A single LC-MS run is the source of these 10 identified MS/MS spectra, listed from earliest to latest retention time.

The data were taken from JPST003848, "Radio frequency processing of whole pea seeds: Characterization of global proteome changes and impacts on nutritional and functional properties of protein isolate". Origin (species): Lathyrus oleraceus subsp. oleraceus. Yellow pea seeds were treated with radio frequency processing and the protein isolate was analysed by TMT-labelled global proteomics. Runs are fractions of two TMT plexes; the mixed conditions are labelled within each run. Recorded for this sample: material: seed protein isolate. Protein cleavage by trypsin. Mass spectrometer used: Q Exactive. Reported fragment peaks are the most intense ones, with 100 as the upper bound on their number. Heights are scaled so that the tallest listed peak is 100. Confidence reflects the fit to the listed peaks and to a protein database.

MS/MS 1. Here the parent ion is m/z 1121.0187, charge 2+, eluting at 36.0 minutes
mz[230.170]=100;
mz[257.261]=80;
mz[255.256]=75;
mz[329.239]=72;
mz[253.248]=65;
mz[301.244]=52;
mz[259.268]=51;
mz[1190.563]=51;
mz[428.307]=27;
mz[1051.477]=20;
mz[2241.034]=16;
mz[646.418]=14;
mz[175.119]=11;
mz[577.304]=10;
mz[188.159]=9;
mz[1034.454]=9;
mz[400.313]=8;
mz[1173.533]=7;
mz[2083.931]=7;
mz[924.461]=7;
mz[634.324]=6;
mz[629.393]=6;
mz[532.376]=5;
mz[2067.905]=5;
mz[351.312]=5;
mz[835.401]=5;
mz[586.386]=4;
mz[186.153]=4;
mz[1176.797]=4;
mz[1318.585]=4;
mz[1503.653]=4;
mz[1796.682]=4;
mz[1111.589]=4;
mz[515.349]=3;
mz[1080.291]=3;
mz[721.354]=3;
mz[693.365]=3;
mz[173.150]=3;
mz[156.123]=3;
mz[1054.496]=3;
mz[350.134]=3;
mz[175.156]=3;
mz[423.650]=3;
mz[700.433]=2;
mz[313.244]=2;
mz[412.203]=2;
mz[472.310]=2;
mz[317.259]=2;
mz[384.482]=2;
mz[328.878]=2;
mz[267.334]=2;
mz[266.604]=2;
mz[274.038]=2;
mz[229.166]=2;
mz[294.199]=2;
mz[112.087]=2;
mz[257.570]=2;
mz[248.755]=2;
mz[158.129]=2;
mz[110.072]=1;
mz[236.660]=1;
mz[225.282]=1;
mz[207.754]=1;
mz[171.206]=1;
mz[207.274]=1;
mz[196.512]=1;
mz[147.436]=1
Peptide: [+229.1629]-VVC[+45.9877]GSNTDHEC[+45.9877]ENK[+229.1629]R
Estimated confidence: 90%
Runners-up: none found
Annotation:
* 110.072 = immonium H
* 112.087 = immonium R-17
* 175.119 = y1
* 230.170 = whole tag
* 301.244 = a1
* 329.239 = b1
* 400.313 = a2
* 428.307 = b2
* 515.349 = y2-17
* 532.376 = y2
* 577.304 = b3
* 629.393 = y3-17
* 634.324 = b4
* 646.418 = y3
* 693.365 = a5
* 721.354 = b5
* 835.401 = b6
* 924.461 = y5
* 1034.454 = b8-17
* 1051.477 = b8
* 1173.533 = y7-17
* 1190.563 = y7
* 1503.653 = y10-17
* 1796.682 = y13-17
* 2241.034 = precursor

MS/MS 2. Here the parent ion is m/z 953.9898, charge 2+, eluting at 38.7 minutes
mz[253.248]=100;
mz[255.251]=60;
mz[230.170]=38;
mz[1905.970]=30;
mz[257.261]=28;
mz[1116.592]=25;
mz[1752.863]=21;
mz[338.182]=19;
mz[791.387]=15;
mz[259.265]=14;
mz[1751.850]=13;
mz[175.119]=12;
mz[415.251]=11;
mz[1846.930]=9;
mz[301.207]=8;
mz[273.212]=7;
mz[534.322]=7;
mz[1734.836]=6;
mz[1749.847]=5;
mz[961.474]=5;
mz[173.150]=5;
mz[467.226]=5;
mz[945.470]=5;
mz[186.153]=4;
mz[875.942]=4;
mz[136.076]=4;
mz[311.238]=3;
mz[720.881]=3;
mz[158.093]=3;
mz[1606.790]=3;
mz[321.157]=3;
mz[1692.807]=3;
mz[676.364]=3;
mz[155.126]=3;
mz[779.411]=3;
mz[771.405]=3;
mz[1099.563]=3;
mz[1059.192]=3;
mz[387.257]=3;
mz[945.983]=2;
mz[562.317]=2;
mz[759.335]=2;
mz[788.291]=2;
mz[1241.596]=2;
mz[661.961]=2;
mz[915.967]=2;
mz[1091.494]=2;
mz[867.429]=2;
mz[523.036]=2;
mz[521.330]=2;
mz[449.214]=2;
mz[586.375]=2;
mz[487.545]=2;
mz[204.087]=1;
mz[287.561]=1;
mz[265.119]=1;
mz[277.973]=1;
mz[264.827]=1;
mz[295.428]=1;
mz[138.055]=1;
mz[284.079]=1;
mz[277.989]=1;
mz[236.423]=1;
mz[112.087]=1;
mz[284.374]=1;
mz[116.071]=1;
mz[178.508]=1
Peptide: [+229.1629]-ANFNDK[+229.1629]YEEYR
Estimated confidence: 99%
Runners-up: none found
Annotation:
* 112.087 = immonium R-17
* 136.076 = immonium Y
* 158.093 = y1-17
* 175.119 = y1
* 230.170 = whole tag
* 273.212 = a1
* 301.207 = b1
* 321.157 = y2-17
* 338.182 = y2
* 387.257 = a2
* 415.251 = b2
* 449.214 = y3-18
* 467.226 = y3
* 534.322 = a3
* 562.317 = b3
* 676.364 = b4
* 720.881 = b8^2
* 759.335 = y5
* 779.411 = K[+229.1629]YEE internal
* 791.387 = b5
* 945.470 = precursor-17^2
* 1099.563 = y6-17
* 1116.592 = y6

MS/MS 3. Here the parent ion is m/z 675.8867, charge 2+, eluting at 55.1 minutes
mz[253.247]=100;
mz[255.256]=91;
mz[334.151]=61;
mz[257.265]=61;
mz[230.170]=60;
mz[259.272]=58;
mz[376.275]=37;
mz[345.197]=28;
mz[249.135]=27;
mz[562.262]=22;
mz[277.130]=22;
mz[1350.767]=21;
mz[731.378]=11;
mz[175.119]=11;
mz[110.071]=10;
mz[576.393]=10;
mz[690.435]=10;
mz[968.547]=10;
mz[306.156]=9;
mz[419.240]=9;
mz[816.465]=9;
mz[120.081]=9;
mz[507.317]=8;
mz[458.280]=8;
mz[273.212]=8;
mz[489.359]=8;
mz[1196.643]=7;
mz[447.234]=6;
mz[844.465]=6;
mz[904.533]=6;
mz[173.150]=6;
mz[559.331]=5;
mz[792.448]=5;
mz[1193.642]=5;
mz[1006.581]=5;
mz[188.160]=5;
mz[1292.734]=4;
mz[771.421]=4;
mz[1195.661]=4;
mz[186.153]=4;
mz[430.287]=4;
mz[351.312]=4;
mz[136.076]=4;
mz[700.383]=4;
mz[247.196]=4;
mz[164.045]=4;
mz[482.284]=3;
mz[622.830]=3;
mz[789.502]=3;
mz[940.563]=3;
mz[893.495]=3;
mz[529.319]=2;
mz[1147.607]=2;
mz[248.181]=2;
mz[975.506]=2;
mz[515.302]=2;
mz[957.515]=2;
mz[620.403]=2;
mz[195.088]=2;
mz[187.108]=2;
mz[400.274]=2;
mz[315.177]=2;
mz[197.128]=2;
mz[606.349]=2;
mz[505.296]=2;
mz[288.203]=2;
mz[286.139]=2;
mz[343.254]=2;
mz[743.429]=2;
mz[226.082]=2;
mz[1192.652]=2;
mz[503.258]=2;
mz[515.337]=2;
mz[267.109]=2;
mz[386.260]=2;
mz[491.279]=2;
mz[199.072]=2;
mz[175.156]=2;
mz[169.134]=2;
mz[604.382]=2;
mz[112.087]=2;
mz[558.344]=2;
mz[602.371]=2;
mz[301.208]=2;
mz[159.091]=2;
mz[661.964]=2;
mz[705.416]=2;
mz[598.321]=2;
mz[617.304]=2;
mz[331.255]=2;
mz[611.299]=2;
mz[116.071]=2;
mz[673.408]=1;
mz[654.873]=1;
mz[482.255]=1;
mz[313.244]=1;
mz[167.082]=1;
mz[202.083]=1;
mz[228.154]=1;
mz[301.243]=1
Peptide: [+229.1629]-DLTDGLMK[+229.1629]
Estimated confidence: 90%
Runners-up: none found
Annotation:
* 230.170 = whole tag
* 345.197 = b1
* 376.275 = y1
* 430.287 = a2
* 458.280 = b2
* 507.317 = y2
* 559.331 = b3
* 620.403 = y3
* 731.378 = b5
* 792.448 = y5
* 816.465 = a6
* 844.465 = b6
* 893.495 = y6
* 975.506 = b7
* 1006.581 = y7
* 1350.767 = precursor

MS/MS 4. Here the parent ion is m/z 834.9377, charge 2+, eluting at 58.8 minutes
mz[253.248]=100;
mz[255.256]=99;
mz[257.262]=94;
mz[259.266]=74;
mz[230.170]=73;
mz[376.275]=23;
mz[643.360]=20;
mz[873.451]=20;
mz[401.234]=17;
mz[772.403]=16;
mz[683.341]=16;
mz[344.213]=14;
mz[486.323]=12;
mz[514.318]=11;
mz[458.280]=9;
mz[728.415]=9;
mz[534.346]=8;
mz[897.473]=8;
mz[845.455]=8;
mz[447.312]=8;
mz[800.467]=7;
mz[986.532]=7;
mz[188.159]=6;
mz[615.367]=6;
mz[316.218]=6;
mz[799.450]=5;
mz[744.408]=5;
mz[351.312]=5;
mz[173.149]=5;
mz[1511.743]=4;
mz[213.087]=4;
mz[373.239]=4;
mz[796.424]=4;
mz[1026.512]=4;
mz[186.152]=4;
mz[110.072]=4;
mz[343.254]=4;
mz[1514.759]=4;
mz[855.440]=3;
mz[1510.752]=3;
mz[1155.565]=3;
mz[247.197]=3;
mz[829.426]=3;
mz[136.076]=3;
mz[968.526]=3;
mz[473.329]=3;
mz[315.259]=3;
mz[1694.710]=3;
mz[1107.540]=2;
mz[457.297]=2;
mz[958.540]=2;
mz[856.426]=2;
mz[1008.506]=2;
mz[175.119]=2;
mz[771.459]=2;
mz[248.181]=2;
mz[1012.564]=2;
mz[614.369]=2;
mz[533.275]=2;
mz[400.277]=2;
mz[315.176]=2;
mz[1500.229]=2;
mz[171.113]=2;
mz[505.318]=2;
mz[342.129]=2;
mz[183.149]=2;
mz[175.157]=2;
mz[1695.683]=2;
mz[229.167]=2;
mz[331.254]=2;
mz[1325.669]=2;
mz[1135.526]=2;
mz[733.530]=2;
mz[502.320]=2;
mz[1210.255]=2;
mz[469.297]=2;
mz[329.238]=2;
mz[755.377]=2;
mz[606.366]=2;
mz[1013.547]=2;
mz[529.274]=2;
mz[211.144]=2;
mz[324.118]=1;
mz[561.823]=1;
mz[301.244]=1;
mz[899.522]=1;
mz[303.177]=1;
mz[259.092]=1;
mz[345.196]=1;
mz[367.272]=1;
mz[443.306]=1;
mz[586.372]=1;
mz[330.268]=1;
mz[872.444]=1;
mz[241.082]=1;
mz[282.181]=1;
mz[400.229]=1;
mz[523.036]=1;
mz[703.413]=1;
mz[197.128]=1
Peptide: [+229.1629]-NGLEETIC[+45.9877]SAK[+229.1629]
Estimated confidence: 90%
Runners-up: none found
Annotation:
* 230.170 = whole tag
* 316.218 = a1
* 344.213 = b1
* 373.239 = a2
* 376.275 = y1
* 401.234 = b2
* 447.312 = y2
* 486.323 = a3
* 514.318 = b3
* 534.346 = y3
* 615.367 = a4
* 643.360 = b4
* 683.341 = y4
* 744.408 = a5
* 755.377 = b5-17
* 772.403 = b5
* 796.424 = y5
* 845.455 = a6
* 855.440 = b6-18
* 856.426 = b6-17
* 873.451 = b6
* 897.473 = y6
* 958.540 = a7
* 968.526 = b7-18
* 986.532 = b7
* 1008.506 = y7-18
* 1026.512 = y7
* 1107.540 = a8
* 1135.526 = b8
* 1155.565 = y8
* 1325.669 = y10

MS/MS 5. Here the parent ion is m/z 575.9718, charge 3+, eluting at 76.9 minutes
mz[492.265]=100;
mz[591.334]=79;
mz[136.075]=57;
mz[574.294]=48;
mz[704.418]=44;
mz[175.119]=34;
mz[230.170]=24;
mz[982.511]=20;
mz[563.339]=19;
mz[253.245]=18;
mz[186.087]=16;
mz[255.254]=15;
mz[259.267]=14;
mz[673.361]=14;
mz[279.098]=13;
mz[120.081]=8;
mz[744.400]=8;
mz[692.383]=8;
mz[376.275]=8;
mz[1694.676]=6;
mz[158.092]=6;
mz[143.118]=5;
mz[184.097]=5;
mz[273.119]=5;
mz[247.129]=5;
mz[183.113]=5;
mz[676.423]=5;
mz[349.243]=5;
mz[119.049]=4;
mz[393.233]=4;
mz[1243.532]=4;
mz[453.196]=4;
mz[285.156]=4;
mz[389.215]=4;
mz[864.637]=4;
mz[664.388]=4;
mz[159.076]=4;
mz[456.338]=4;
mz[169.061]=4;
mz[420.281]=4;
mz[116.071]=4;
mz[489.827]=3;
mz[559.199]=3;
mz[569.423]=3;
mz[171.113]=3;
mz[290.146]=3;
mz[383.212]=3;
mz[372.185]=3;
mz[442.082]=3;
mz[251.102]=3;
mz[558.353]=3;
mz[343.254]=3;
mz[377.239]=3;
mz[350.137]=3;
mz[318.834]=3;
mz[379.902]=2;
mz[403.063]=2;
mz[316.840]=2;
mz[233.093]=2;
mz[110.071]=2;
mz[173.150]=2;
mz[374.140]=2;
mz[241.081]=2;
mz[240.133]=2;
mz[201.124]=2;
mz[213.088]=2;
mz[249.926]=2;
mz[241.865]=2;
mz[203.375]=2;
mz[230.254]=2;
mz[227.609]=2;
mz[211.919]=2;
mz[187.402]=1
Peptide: [+229.1629]-FDVIYDAVGQVDR
Estimated confidence: 99%
Runners-up: none found
Annotation:
* 120.081 = immonium F
* 136.075 = immonium Y
* 143.118 = AV-28 internal
* 158.092 = y1-17
* 171.113 = AV internal
* 175.119 = y1
* 186.087 = GQ internal
* 230.170 = whole tag
* 251.102 = YD-28 internal
* 273.119 = y2-17
* 279.098 = YD internal
* 285.156 = VGQ internal
* 290.146 = y2
* 349.243 = a1
* 350.137 = YDA internal
* 372.185 = y3-17
* 377.239 = b1
* 389.215 = y3
* 492.265 = b2
* 563.339 = a3
* 574.294 = y5
* 591.334 = b3
* 673.361 = y6
* 676.423 = a4
* 704.418 = b4
* 744.400 = y7
* 982.511 = b6

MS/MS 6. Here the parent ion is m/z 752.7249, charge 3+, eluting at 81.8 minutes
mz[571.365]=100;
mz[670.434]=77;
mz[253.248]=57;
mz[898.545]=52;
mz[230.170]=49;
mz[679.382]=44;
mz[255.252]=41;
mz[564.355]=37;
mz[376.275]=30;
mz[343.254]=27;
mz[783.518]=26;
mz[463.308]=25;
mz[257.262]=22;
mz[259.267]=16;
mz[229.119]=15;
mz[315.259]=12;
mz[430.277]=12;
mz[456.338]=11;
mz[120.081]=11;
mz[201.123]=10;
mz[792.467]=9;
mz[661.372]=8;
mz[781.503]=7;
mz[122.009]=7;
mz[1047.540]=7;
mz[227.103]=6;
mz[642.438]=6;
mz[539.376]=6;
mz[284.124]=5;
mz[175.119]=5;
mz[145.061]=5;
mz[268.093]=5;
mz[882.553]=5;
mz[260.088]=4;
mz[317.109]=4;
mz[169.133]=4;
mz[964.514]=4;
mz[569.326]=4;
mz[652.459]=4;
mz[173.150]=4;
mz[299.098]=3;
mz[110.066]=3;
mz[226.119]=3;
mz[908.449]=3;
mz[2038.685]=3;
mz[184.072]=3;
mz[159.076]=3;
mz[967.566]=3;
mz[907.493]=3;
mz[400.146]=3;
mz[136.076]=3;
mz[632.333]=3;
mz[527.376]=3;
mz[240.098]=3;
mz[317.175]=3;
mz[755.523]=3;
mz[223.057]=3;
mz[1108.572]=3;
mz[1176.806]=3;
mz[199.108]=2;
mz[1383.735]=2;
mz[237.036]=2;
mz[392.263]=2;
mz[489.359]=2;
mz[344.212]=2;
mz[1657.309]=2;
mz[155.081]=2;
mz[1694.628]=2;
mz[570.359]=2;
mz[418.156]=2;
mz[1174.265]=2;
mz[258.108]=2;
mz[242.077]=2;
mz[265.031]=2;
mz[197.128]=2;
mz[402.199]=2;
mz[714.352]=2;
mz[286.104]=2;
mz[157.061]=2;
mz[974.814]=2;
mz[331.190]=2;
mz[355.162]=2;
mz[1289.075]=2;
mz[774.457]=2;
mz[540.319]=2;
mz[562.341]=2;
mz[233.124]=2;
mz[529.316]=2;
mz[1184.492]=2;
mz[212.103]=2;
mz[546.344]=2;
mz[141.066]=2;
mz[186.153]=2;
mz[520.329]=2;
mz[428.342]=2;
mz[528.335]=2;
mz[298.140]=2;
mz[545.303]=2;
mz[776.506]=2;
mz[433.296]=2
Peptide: [+229.1629]-ILDVIDC[+45.9877]TGSGDIDTSK[+229.1629]
Estimated confidence: 90%
Runners-up: none found
Annotation:
* 141.066 = TG-18 internal
* 145.061 = GS internal
* 159.076 = TG internal
* 201.123 = LD-28 internal
* 229.119 = LD internal
* 230.170 = whole tag
* 237.036 = DC[+45.9877]-28 internal
* 242.077 = SGD-18 internal
* 260.088 = SGD internal
* 265.031 = DC[+45.9877] internal
* 315.259 = a1
* 317.109 = GSGD internal
* 331.190 = y4-18^2
* 343.254 = b1
* 376.275 = y1
* 428.342 = a2
* 456.338 = b2
* 463.308 = y2
* 546.344 = y3-18
* 564.355 = y3
* 571.365 = b3
* 642.438 = a4
* 661.372 = y4-18
* 670.434 = b4
* 679.382 = y4
* 755.523 = a5
* 774.457 = y5-18
* 783.518 = b5
* 792.467 = y5
* 898.545 = b6
* 907.493 = y6
* 964.514 = y7
* 1047.540 = b7
* 1108.572 = y9

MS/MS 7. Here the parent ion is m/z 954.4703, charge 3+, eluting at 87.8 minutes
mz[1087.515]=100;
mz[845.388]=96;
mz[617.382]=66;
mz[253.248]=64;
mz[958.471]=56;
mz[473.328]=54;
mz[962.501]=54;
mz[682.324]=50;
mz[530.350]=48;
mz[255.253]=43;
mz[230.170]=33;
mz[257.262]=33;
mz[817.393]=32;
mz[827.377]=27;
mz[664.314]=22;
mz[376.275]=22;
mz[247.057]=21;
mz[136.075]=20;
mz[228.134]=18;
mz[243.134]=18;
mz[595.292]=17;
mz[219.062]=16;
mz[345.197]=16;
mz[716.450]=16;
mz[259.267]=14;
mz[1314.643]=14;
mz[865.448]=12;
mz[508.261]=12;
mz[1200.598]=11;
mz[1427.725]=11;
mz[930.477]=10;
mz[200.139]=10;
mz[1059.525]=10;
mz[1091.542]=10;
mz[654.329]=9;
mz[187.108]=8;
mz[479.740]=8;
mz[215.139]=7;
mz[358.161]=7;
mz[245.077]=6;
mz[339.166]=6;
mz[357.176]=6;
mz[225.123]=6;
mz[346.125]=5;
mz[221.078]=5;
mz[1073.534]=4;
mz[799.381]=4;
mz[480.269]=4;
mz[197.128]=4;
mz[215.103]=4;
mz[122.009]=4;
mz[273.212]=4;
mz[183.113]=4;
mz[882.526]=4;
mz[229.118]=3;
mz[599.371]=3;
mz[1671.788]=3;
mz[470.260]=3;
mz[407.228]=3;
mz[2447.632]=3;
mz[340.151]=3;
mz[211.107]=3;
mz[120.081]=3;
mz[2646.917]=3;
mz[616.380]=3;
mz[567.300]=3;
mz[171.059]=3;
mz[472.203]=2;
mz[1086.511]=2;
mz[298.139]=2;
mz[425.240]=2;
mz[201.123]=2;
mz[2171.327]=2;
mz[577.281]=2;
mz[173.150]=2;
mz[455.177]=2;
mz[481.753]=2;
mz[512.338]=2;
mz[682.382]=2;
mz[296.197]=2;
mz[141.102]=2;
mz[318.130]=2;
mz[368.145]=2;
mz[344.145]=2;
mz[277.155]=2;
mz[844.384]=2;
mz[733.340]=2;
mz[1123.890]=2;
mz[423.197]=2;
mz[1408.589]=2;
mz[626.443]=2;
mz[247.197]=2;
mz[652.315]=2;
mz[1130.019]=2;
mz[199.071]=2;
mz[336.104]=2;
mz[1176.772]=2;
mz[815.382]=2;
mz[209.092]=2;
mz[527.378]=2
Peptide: [+229.1629]-DYSSYLELNLEDVEPC[+45.9877]VSGPK[+229.1629]
Estimated confidence: 90%
Runners-up: none found
Annotation:
* 136.075 = immonium Y
* 187.108 = VS internal
* 200.139 = LN-28 internal
* 201.123 = VE-28 internal
* 211.107 = VE-18 internal
* 215.103 = DV internal
* 215.139 = LE-28 internal
* 219.062 = PC[+45.9877]-28 internal
* 225.123 = LE-18 internal
* 228.134 = LN internal
* 229.118 = VE internal
* 230.170 = whole tag
* 243.134 = LE internal
* 245.077 = ED internal
* 247.057 = PC[+45.9877] internal
* 277.155 = YL internal
* 336.104 = C[+45.9877]VS internal
* 339.166 = ELN-18 internal
* 340.151 = LED-18 internal
* 344.145 = EDV internal
* 345.197 = b1
* 346.125 = PC[+45.9877]V internal
* 357.176 = ELN internal
* 358.161 = LED internal
* 376.275 = y1
* 470.260 = LELN internal
* 472.203 = NLED internal
* 473.328 = y2
* 480.269 = a2
* 481.753 = y7^2
* 508.261 = b2
* 512.338 = y3-18
* 530.350 = y3
* 567.300 = a3
* 577.281 = b3-18
* 595.292 = b3
* 599.371 = y4-18
* 617.382 = y4
* 654.329 = a4
* 664.314 = b4-18
* 682.324 = b4
* 716.450 = y5
* 817.393 = a5
* 827.377 = b5-18
* 845.388 = b5
* 865.448 = y6
* 930.477 = a6
* 958.471 = b6
* 962.501 = y7
* 1059.525 = a7
* 1073.534 = y8-18
* 1087.515 = b7
* 1091.542 = y8
* 1200.598 = b8
* 1314.643 = b9
* 1427.725 = b10
* 1671.788 = b12

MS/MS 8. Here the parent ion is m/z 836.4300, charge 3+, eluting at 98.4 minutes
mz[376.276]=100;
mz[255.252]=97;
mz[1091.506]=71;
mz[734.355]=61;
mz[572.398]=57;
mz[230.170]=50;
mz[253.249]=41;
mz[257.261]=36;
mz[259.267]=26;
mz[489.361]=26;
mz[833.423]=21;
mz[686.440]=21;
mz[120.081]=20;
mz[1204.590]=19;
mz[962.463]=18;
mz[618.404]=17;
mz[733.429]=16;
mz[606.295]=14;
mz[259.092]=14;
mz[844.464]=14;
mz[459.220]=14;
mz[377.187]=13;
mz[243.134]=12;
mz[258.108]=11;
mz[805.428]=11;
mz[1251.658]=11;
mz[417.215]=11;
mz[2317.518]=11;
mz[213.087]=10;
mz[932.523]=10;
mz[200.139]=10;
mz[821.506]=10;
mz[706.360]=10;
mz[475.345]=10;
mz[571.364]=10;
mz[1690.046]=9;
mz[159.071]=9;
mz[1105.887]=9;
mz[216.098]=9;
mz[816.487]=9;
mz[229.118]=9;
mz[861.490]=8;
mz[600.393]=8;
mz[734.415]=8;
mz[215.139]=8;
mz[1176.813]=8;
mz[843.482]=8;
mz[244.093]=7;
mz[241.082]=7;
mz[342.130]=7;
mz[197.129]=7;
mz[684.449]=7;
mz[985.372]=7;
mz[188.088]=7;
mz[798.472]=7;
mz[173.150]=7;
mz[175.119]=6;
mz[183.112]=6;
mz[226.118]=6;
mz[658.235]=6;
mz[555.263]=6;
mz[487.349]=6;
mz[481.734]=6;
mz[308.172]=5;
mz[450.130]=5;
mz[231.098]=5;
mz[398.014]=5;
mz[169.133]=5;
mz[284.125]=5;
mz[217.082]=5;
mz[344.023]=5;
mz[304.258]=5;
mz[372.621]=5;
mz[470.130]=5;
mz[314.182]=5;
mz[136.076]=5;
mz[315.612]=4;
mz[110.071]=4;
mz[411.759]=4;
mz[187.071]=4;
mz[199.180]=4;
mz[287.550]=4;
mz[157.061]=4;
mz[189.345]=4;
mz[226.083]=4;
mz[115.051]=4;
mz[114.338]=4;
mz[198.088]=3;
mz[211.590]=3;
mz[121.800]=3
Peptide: [+229.1629]-LGC[+45.9877]GQVEELIEEAQDELK[+229.1629]
Estimated confidence: 90%
Runners-up: none found
Annotation:
* 230.170 = whole tag
* 376.276 = y1
* 489.361 = y2
* 600.393 = y3-18
* 606.295 = b4
* 618.404 = y3
* 706.360 = a5
* 733.429 = y4
* 734.355 = b5
* 805.428 = a6
* 833.423 = b6
* 843.482 = y5-18
* 844.464 = y5-17
* 861.490 = y5
* 932.523 = y6
* 962.463 = b7
* 1091.506 = b8
* 1204.590 = b9

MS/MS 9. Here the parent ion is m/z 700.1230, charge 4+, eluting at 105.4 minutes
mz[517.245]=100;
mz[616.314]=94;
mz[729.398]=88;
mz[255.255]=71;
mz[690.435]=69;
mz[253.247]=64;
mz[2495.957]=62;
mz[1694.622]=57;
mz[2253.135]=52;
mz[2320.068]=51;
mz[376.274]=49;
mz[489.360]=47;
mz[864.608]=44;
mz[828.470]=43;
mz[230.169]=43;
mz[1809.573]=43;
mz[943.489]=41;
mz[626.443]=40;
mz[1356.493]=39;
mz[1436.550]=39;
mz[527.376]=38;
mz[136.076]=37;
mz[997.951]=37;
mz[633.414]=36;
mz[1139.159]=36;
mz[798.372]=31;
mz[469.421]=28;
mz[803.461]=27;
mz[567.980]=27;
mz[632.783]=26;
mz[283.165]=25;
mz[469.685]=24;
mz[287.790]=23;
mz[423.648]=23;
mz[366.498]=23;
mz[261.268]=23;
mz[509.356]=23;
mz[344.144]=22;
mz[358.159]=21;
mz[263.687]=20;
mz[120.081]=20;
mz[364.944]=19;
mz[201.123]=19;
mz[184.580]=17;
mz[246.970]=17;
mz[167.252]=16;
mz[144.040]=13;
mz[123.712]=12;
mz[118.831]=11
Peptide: [+229.1629]-GDDVIVDLDATLEDLYMGGSLK[+229.1629]
Estimated confidence: 90%
Runners-up: none found
Annotation:
* 136.076 = immonium Y
* 230.169 = whole tag
* 344.144 = DLD internal
* 358.159 = LED internal
* 376.274 = y1
* 489.360 = y2
* 517.245 = b3
* 616.314 = b4
* 633.414 = y4
* 690.435 = y5
* 729.398 = b5
* 803.461 = y6-18
* 828.470 = b6
* 943.489 = b7

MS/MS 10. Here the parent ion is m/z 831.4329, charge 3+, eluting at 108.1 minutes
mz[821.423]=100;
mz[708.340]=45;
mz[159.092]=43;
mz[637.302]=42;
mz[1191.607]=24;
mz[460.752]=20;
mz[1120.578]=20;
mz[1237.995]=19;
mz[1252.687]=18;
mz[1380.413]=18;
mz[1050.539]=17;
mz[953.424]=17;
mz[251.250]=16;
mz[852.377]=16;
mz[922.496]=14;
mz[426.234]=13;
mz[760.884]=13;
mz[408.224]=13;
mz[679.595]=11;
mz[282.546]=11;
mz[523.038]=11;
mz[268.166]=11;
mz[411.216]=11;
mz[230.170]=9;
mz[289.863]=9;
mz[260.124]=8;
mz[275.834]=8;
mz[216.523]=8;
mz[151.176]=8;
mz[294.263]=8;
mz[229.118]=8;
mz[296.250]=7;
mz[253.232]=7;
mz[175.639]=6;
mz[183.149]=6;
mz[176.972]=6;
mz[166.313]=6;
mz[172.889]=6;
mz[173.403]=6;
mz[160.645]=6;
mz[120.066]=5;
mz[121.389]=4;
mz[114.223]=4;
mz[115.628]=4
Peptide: [+229.1629]-YEDALVEAAWPLGSAIEAVSAT
Estimated confidence: 90%
Runners-up: none found
Annotation:
* 120.066 = y1
* 159.092 = immonium W
* 229.118 = VE internal
* 230.170 = whole tag
* 260.124 = y3-18
* 268.166 = PLG internal
* 426.234 = PLGSA internal
* 637.302 = b3
* 708.340 = b4
* 821.423 = b5
* 1120.578 = b8
* 1191.607 = b9